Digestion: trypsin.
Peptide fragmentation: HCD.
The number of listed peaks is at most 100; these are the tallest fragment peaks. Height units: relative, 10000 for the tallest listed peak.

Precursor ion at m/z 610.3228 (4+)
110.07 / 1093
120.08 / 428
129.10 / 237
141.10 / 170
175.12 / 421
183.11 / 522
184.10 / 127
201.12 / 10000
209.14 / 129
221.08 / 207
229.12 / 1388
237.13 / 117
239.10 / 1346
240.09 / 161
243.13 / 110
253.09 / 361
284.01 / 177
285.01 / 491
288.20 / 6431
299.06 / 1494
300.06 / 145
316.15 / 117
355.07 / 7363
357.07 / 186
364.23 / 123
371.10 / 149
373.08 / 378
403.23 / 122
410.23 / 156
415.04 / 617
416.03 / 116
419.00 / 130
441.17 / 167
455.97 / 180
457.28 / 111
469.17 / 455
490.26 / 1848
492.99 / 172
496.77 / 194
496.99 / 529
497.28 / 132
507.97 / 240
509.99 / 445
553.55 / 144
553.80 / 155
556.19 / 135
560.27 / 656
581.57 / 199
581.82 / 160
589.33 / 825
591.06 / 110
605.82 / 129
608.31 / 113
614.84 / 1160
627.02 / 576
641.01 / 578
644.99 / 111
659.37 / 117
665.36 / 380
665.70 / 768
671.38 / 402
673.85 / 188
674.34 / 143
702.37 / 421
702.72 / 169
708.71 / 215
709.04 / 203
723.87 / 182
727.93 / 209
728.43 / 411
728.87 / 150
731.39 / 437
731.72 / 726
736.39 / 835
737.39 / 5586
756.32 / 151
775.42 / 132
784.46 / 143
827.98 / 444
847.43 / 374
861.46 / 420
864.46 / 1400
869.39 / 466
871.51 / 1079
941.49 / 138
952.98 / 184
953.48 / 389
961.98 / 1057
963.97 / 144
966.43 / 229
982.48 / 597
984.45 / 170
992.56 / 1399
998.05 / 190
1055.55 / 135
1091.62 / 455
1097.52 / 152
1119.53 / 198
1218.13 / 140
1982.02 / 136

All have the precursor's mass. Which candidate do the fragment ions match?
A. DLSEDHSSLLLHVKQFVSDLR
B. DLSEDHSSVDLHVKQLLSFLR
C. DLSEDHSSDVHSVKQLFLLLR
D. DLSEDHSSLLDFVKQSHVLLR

Answer: A (DLSEDHSSLLLHVKQFVSDLR).

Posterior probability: 99%
Fragment annotation:
- imm. H, 110.07
- imm. F, 120.08
- y1+, 175.12
- a2+, 201.12
- HV-CO internal, 209.14
- b2+, 229.12
- HV internal, 237.13
- DH internal, 253.09
- y2+, 288.20
- b3+, 316.15
- LLH internal, 364.23
- y3+, 403.23
- y10+++, 410.23
- SEDH internal, 469.17
- y4+, 490.26
- y8++, 496.77
- y20++++, 581.57
- y20++++ isotope, 581.82
- y5+, 589.33
- prec-H2O++++, 605.82
- y10++, 614.84
- y16+++, 627.02
- y17+++, 665.36
- y11++, 671.38
- b12++, 674.34
- b13++, 723.87
- y12++, 727.93
- y6+, 736.39
- y19+++, 737.39
- y13++, 784.46
- y14++, 827.98
- y7-NH3+, 847.43
- y7+, 864.46
- y15++, 871.51
- b9-H2O+, 966.43
- b9+, 984.45
- y8+, 992.56
- y9+, 1091.62
- b10+, 1097.52